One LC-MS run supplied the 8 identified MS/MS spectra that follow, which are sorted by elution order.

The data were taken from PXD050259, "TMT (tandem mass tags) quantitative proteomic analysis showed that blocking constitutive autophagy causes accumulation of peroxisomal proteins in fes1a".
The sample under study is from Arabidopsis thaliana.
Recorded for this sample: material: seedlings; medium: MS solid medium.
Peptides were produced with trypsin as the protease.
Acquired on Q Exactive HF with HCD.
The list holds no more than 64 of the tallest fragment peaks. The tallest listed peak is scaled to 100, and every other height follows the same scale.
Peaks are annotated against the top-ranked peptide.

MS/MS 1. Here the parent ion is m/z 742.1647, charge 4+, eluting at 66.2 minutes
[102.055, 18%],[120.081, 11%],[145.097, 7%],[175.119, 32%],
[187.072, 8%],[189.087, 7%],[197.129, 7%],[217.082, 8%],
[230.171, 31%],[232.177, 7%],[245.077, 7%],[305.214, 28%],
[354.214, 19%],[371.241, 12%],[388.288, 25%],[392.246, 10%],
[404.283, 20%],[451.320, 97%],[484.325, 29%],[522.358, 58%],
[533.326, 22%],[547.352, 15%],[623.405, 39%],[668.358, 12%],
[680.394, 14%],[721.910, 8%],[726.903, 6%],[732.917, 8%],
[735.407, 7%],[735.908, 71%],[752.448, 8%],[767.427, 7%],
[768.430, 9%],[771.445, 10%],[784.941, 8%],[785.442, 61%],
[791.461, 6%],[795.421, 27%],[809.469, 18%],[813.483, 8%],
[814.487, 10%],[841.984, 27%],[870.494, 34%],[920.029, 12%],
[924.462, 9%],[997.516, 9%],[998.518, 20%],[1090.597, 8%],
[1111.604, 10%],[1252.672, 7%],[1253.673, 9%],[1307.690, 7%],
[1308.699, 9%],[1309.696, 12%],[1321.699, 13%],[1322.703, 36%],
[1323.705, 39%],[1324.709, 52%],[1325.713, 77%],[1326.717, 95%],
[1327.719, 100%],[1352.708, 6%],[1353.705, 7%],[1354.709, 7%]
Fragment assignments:
102.055 → Imm-E
120.081 → Imm-F
305.214 → tag ion
404.283 → b1
451.320 → y1
522.358 → y2
533.326 → b2
547.352 → int(GGK(tmtpro))
623.405 → y3
680.394 → b3
726.903 → b8-H2O 2+
735.908 → b8 2+
752.448 → y4
767.427 → a4
768.430 → a4 13C
785.442 → b9 2+
791.461 → y5-H2O
795.421 → b4
809.469 → y5
841.984 → b10 2+
870.494 → b11 2+
920.029 → b12 2+
924.462 → b5
Potential peptides:
1) (tmtpro)-VEFDEGGK(tmtpro)VIGVTSEGETAK(tmtpro) picked at isotope +1 [99%]

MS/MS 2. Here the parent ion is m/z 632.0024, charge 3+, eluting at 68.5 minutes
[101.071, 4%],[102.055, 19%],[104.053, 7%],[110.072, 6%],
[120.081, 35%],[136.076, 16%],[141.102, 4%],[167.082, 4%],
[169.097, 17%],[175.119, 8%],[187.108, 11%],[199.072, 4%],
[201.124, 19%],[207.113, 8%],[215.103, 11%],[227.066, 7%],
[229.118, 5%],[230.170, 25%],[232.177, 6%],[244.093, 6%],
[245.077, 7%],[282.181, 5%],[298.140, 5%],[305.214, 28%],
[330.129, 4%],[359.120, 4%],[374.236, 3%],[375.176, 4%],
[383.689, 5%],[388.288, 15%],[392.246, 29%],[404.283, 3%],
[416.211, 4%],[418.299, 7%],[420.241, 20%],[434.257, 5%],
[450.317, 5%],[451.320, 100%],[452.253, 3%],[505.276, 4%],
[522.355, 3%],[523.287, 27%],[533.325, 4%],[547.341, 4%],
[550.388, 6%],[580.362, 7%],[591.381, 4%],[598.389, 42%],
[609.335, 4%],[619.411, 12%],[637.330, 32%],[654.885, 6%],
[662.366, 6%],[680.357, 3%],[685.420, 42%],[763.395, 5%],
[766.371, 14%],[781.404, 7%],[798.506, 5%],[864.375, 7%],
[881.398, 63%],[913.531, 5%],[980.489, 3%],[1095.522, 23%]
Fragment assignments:
102.055 → Imm-E
104.053 → Imm-M
120.081 → Imm-F
187.108 → int(DV-CO)
201.124 → int(LS)
215.103 → int(DV)
227.066 → int(ED-H2O)
229.118 → int(DL)
244.093 → int(NE)
245.077 → int(ED)
305.214 → tag ion
330.129 → int(DVD)
359.120 → int(NED)
392.246 → b1
451.320 → y1
505.276 → b2-H2O
523.287 → b2
598.389 → y2
609.335 → a3
637.330 → b3
685.420 → y3
766.371 → b4
798.506 → y4
864.375 → b5-NH3
881.398 → b5
913.531 → y5
Potential peptides:
1) (tmtpro)-SMNEDVDLSFK(tmtpro) picked at isotope +1 [99%]

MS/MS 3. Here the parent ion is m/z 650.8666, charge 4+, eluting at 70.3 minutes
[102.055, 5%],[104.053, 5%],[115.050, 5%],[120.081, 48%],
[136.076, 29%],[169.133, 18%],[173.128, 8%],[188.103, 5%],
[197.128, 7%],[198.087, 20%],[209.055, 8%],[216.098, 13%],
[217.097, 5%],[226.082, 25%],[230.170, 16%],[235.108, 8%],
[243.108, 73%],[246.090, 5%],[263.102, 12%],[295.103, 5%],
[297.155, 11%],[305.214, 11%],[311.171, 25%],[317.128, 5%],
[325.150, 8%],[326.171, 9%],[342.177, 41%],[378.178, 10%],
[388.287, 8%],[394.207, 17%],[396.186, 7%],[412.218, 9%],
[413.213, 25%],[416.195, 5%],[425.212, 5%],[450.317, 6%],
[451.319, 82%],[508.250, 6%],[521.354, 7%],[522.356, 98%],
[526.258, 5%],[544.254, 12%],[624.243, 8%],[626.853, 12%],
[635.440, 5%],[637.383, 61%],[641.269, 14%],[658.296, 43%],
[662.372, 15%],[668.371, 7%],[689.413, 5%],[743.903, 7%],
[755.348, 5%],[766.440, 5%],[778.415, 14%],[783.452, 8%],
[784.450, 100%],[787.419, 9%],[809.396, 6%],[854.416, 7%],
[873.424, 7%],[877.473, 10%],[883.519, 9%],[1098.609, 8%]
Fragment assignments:
102.055 → Imm-E
136.076 → Imm-Y
305.214 → tag ion
451.319 → y1
522.356 → y2
626.853 → b6 2+
635.440 → y3
662.372 → b7 2+
743.903 → b8 2+
778.415 → b9-H2O 2+
787.419 → b9 2+
Potential peptides:
1) (tmtpro)-EGK(tmtpro)AEEAYSVYELAK(tmtpro) picked at isotope +1 [99%]

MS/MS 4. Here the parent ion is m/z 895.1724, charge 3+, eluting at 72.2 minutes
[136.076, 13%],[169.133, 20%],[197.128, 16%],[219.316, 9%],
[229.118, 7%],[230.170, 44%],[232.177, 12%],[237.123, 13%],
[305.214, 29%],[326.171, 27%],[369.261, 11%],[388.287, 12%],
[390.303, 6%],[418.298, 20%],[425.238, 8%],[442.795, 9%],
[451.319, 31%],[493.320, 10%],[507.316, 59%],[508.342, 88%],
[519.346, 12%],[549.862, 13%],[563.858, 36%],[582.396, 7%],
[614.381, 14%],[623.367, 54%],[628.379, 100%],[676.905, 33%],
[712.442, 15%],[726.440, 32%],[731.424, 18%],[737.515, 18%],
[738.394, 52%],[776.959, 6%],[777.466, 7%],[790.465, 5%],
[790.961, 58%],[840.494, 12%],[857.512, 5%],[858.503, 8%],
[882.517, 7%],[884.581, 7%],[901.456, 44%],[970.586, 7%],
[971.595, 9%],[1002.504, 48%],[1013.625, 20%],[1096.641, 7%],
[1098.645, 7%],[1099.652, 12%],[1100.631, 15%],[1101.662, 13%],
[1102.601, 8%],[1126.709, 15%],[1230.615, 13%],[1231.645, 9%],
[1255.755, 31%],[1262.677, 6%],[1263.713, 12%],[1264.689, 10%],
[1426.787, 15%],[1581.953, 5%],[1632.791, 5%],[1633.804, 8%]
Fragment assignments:
136.076 → Imm-Y
169.133 → int(PV-CO)
197.128 → int(PV)
229.118 → int(VE)
305.214 → tag ion
326.171 → int(EPV)
369.261 → b1 2+
425.238 → int(PVEV)
442.795 → b2 2+
451.319 → y1
507.316 → b3 2+
508.342 → y2
563.858 → b4 2+
623.367 → y3
628.379 → b5 2+
676.905 → b6 2+
726.440 → b7 2+
737.515 → b1
738.394 → y4
790.961 → b8 2+
840.494 → b9 2+
884.581 → b2
901.456 → y5
1002.504 → y6
1013.625 → b3
1126.709 → b4
1230.615 → y8
1255.755 → b5
Potential peptides:
1) (tmtpro)-K(tmtpro)FEIEPVEVTYDDGK(tmtpro) picked at isotope +2 [99%]

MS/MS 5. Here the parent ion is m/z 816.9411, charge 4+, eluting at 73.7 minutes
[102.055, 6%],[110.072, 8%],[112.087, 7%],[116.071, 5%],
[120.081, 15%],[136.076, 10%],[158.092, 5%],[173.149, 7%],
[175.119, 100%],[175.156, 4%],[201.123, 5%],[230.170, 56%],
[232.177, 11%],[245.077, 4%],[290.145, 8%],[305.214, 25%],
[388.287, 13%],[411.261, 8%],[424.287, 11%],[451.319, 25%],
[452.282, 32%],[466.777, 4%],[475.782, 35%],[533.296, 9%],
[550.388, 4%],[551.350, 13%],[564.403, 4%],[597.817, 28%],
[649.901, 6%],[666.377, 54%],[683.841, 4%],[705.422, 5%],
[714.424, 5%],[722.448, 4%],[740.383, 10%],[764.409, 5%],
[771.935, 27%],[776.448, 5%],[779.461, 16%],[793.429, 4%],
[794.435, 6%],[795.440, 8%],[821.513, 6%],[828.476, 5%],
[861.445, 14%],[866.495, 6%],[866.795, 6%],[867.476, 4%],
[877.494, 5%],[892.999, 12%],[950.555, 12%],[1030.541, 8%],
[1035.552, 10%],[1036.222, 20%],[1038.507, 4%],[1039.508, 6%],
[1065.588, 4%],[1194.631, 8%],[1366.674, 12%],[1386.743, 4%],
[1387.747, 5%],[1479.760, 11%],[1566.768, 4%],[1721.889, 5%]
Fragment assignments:
102.055 → Imm-E
112.087 → Imm-R-NH3
120.081 → Imm-F
158.092 → y1-NH3
175.119 → y1
201.123 → int(IS)
245.077 → int(ED)
290.145 → y2
305.214 → tag ion
411.261 → y4 2+
424.287 → a1
452.282 → b1
466.777 → y5-H2O 2+
475.782 → y5 2+
533.296 → y6 2+
551.350 → b2
597.817 → y7 2+
649.901 → b6 2+
666.377 → b3
683.841 → y9 2+
705.422 → y3-NH3
714.424 → b7 2+
722.448 → y3
740.383 → y10 2+
764.409 → int(SK(tmtpro)ED)
771.935 → b8 2+
776.448 → int(DEVK(tmtpro))
779.461 → b4
821.513 → y4
828.476 → b9 2+
861.445 → y12 2+
866.495 → b5
866.795 → y17 3+
892.999 → b10 2+
950.555 → y5
1030.541 → b19 3+
1065.588 → y6
1194.631 → y7
1366.674 → y9
1479.760 → y10
1721.889 → y12
Potential peptides:
1) (tmtpro)-FVDISK(tmtpro)EDLELGDEDEVK(tmtpro)DR picked at isotope +1 [99%]

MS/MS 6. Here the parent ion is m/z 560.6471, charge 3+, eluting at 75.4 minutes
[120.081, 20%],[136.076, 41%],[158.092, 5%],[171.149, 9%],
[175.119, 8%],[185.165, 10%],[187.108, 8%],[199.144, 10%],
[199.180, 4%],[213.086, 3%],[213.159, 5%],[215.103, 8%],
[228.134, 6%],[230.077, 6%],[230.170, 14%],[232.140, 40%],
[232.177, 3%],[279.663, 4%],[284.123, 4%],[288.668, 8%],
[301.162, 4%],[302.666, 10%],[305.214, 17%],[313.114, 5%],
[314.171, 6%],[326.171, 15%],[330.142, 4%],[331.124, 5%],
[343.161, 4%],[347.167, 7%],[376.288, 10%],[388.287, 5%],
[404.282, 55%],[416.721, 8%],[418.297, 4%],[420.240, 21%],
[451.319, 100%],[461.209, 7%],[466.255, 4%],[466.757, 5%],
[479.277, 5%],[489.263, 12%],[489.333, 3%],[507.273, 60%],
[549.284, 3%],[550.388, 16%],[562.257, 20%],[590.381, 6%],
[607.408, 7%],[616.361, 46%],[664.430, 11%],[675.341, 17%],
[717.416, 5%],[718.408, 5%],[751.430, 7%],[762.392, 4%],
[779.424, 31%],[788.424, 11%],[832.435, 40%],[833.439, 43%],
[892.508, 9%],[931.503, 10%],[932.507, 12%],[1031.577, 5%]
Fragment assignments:
136.076 → Imm-Y
158.092 → y1-NH3
175.119 → y1
232.140 → y2
305.214 → tag ion
313.114 → int(TNN(deam)-H2O)
330.142 → y3-NH3
331.124 → int(TNN(deam))
347.167 → y3
376.288 → a1
404.282 → b1
461.209 → y4
562.257 → y5
616.361 → b3
675.341 → y6
751.430 → a4
779.424 → b4
788.424 → y7
892.508 → b5
Potential peptides:
1) (tmtpro)-VPDYLLLTNN(deam)GR [99%]
Mass error: -1.2 ppm

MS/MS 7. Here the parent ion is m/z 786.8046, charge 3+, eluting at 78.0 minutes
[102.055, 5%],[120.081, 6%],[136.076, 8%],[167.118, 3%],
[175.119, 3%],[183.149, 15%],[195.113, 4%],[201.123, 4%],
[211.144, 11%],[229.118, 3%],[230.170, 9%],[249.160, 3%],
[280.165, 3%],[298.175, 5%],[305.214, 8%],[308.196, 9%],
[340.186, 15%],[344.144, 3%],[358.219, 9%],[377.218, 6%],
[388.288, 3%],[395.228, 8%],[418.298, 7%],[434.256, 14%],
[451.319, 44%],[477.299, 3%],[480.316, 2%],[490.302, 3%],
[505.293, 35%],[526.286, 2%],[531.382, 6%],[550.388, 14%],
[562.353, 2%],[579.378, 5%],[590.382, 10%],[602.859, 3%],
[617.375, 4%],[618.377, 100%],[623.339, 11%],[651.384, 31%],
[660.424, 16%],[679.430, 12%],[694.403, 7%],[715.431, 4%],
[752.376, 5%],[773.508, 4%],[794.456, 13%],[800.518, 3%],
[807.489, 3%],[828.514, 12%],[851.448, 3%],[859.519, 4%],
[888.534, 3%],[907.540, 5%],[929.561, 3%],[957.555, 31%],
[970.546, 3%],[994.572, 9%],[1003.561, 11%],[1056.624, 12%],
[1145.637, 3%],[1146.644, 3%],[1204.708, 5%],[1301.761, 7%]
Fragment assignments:
102.055 → Imm-E
167.118 → int(PP-CO)
183.149 → int(LP-CO)
195.113 → int(PP)
201.123 → int(LS)
211.144 → int(LP)
229.118 → int(EV)
280.165 → int(PLS-H2O)
298.175 → int(PLS)
305.214 → tag ion
308.196 → int(PPL)
340.186 → int(PIE)
344.144 → int(DEV)
395.228 → int(PPLS)
434.256 → b1
451.319 → y1
477.299 → a2
505.293 → b2
526.286 → int(PLSLD)
550.388 → y2
590.382 → a3
602.859 → y8 2+
618.377 → b3
623.339 → int(PPLSLD)
651.384 → y9 2+
679.430 → y3
715.431 → b4
794.456 → y4
800.518 → a5
828.514 → b5
907.540 → y5
929.561 → a6
957.555 → b6
994.572 → y6
1056.624 → b7
1204.708 → y8
1301.761 → y9
Potential peptides:
1) (tmtpro)-EALPIEVPPLSLDEVK(tmtpro) picked at isotope +1 [99%]

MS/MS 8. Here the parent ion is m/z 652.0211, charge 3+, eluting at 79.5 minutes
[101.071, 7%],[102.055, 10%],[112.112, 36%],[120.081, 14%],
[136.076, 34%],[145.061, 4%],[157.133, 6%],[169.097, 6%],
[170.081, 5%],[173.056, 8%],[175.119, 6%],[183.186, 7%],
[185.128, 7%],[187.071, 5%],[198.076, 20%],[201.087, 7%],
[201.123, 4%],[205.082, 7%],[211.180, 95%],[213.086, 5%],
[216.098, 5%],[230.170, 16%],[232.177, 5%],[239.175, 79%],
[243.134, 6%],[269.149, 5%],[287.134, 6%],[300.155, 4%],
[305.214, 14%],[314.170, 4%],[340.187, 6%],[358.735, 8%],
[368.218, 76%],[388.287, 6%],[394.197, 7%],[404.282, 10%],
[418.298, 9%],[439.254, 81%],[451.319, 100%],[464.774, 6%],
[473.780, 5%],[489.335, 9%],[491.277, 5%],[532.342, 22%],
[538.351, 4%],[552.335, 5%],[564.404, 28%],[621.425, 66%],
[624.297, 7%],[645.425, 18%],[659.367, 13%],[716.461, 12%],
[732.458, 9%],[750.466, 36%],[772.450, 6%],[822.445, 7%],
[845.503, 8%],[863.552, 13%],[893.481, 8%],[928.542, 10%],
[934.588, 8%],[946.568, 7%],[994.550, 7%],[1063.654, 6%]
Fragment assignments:
101.071 → Imm-Q
102.055 → Imm-E
136.076 → Imm-Y
187.071 → y2-H2O
205.082 → y2
305.214 → tag ion
404.282 → b1
532.342 → b2
645.425 → b3
716.461 → b4
845.503 → b5
928.542 → b6-H2O
Potential peptides:
1) (tmtpro)-VQLAETYLSQAALGDA [90%]
Mass error: +1.8 ppm; Cleavage: one end was not made by the enzyme